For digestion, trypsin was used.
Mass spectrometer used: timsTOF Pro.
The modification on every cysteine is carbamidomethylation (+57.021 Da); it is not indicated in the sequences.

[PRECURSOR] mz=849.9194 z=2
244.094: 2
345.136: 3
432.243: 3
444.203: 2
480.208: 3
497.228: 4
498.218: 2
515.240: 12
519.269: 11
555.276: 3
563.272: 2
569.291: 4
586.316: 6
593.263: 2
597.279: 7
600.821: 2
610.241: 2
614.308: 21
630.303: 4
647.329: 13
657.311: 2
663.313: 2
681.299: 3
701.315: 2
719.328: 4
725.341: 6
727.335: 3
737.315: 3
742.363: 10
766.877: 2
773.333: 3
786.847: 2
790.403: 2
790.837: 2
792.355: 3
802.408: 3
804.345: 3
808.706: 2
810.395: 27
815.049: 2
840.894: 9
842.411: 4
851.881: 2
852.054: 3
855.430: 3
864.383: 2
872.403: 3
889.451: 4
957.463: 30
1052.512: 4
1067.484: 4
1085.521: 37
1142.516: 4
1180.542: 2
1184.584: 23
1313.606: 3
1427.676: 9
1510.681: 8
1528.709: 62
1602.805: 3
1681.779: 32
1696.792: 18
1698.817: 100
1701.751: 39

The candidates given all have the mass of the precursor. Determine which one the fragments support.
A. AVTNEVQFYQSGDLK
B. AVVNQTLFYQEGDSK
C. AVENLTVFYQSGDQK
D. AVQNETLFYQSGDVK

A. In terms of matched b and y ions, the counts are 16 for A, 1 for B, 1 for C and 1 for D.

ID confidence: 99%
Fragment ions: y4 at 432.24 | y5 at 519.27 | y6 at 647.33 | y7 at 810.40 | y8 at 957.46 | y9 at 1085.52 | y10 at 1184.58 | y11 at 1313.61 | y11++ at 657.31 | y12 at 1427.68 | y13 at 1528.71 | b5 at 515.24 | b6 at 614.31 | b7 at 742.36 | b8 at 889.45 | b9 at 1052.51 | b10 at 1180.54 | y6-NH3 at 630.30 | y9-H2O at 1067.48 | y13-H2O at 1510.68 | b5-H2O at 497.23 | b5-NH3 at 498.22 | b6-NH3 at 597.28 | b7-NH3 at 725.34 | b8-NH3 at 872.40 | a6 at 586.32 | parent-H2O++ at 840.89 | parent at 1698.82 | int. TNE at 345.14 | int. VTNE at 444.20